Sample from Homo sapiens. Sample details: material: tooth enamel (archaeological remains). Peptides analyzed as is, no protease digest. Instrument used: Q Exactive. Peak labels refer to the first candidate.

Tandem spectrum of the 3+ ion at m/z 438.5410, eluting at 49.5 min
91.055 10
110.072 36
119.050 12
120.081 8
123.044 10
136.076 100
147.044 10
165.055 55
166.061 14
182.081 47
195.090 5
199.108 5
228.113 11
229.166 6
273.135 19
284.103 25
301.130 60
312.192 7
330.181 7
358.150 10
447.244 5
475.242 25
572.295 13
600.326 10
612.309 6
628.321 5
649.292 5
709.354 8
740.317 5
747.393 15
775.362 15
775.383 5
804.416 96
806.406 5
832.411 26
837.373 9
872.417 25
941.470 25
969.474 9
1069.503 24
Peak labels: 136.08: imm. Y, 301.13: b2, 182.08: y1, 110.07: imm. H, 872.42: b8, 941.47: a9, 273.14: a2, 775.36: b7, 358.15: b3, 969.47: b9, 120.08: imm. F, 195.09: HG internal
Sequence: YHGFGGRPPYY
Estimated probability: 99%
Bonds covered: 6 of 10
Protein match: Enamelin (ENAM, Q9NRM1)
Protein positions: 205-215
Precursor neutral mass: 1312.601 Da
Order taken from the database: Y1-H2, F4-R7